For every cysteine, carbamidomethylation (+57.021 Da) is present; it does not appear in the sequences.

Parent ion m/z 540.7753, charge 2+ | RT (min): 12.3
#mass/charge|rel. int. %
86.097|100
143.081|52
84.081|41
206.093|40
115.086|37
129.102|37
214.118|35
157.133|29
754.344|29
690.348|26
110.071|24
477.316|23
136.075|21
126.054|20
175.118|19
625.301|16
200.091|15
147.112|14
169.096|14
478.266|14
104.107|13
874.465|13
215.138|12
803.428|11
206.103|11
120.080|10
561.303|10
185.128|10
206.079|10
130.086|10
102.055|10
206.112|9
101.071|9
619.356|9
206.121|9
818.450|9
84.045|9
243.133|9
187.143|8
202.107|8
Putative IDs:
#1 AAALEM(ox)AM(ox)IK: almost certain
Matched intensity: 58%
Backbone bonds with an ion: 6 of 9
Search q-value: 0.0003
Protein match: Acyl-Coenzyme A dehydrogenase family, member 12 (Acad12, D3Z7X0)
Residues: 479-488
Species: Mus musculus
Neutral mass: 1079.536 Da
Explained peaks:
86.097: imm. L/I
143.081: b2
84.081: imm. K-NH3
115.086: a2
129.102: y1-H2O
214.118: b3
754.344: y6
690.348: y6-CH4SO
625.301: y5
147.112: y1
478.266: y4
874.465: y8-CH4SO
803.428: y7-CH4SO
561.303: y5-CH4SO
130.086: y1-NH3
102.055: imm. E
84.045: imm. E-H2O

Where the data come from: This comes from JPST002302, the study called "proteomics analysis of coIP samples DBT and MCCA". The sample originates from Mus musculus. Sample details: genotype: wild type; treatment: anti-MCCA antibody pull-down. Digestion was done with trypsin. The fragmentation method was HCD, and the measurements were made on Q Exactive.